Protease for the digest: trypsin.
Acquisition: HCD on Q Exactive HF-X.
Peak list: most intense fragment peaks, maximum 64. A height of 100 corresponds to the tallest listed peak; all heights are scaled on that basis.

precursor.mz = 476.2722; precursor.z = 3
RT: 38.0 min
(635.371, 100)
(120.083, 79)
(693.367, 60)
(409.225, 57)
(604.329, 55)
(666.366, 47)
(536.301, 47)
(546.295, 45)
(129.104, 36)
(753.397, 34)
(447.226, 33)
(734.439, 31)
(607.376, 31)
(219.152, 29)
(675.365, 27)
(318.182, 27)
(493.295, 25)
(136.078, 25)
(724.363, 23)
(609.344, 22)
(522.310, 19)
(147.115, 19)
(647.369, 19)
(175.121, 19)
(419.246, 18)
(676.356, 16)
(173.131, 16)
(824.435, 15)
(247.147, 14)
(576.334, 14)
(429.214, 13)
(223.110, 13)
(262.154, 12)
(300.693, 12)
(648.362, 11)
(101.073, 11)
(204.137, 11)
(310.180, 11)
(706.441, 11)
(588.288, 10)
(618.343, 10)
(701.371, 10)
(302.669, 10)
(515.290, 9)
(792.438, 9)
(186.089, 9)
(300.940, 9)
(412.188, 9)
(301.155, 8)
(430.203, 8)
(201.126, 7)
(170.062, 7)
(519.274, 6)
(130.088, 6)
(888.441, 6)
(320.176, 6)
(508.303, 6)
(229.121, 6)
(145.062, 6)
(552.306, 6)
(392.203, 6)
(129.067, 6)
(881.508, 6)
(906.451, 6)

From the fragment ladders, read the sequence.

The precursor, m/z 476.2722 with charge state 3+, has neutral mass 1425.795 Da.

y series | from C-terminus | start H2O + H+ (19.018):
y1 147.115: +128.097 = K
y2 204.137: +57.022 = G
y3 318.182: +114.045 = N
y4 447.226: +129.044 = E
y5 546.295: +99.069 = V
y6 693.367: +147.072 = F
y7 792.438: +99.071 = V
Gap from the last y ion to MH+: 634.36 = a gap, left open

Stepping through the b ions from the N-terminus, beginning from a proton (1.007):
b ion 536.301: +535.294 = a gap, left open
b ion 635.371: +99.070 = V
b ion 734.439: +99.068 = V
b ion 881.508: +147.069 = F

Sequence with mass gaps: <535.294>VVFVENGK.

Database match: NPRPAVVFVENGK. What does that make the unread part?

The gap of 535.294 is NPRPA, calculated 535.287.
The peptide's calculated mass is 1425.773 Da.

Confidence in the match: 99%
Ions assigned:
  147.12 y1
  204.14 y2
  318.18 y3
  447.23 y4
  546.30 y5
  693.37 y6
  792.44 y7
  536.30 b5
  635.37 b6
  734.44 b7
  881.51 b8
  129.10 y1-H2O
  130.09 y1-NH3
  301.16 y3-NH3
  429.21 y4-H2O
  430.20 y4-NH3
  648.36 y12-NH3^2+
  519.27 b5-NH3
  618.34 b6-NH3
  508.30 a5
  607.38 a6
  706.44 a7
  201.13 int(VE-CO)
  219.15 int(VF-CO)
  229.12 int(VE)
  247.15 int(VF)
  120.08 imm(F)